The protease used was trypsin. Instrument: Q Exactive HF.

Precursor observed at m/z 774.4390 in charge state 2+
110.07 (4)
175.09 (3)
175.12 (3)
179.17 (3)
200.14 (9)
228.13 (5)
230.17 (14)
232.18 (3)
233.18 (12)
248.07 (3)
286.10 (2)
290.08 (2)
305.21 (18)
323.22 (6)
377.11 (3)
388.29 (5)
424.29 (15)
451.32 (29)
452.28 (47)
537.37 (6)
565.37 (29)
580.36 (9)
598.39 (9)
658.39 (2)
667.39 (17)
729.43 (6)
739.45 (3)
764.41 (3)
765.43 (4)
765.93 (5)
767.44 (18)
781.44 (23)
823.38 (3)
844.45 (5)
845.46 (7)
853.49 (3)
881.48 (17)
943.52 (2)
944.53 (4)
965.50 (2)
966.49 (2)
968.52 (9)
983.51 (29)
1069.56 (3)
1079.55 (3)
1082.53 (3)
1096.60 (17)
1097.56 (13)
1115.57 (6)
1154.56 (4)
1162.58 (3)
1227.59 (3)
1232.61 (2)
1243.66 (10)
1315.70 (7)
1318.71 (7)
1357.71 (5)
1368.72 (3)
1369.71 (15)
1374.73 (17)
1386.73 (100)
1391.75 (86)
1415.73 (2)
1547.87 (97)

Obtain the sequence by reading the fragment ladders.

The 2+ precursor at m/z 774.4390 corresponds to a neutral mass of 1546.863 Da.

Beginning at water plus a proton (19.018), read the y ions from the C-terminus:
y1 451.32: +432.30 = K(+304.21)
y2 580.36: +129.04 = E
y3 667.39: +87.03 = S
y4 781.44: +114.05 = N
y ion 983.51: +202.07 = tentatively A + M, or D + S, order unknown
y ion 1096.60: +113.09 = L/I
Gap between the last y ion and the whole peptide (MH+): 451.27 = F with the terminal +304.21

The b series is read from the N-terminus and starts from a proton (1.007):
b1 452.28: +451.27 = F with the terminal +304.21
b2 565.37: +113.09 = L/I
b ion 767.44: +202.07 = tentatively A + M, or D + S, order unknown
b ion 881.48: +114.04 = N
b ion 968.52: +87.04 = S
b ion 1097.56: +129.04 = E
The last b ion falls 432.30 short of MH+ minus water, which corresponds to K(+304.21)

These steps get as far as (tmtpro)-FL{202.07}NSEK(tmtpro), leaving the gaps open. Mass does not tell L from I, so L stands for either.

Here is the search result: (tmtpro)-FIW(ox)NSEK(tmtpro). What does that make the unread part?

W(ox) weighs 202.074, for the gap of 202.07.
The peptide's calculated mass is 1546.864 Da.

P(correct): 0.90
What each peak is:
305.21  tag ion
424.29  a1
451.32  y1
452.28  b1
537.37  a2
565.37  b2
580.36  y2
667.39  y3
739.45  a3
764.41  y4-NH3
765.43  parent-H2O^2
765.93  parent-NH3^2
767.44  b3
781.44  y4
853.49  a4
881.48  b4
965.50  y5-H2O
966.49  y5-NH3
968.52  b5
983.51  y5
1069.56  a6
1079.55  b6-H2O
1096.60  y6
1097.56  b6
1547.87  parent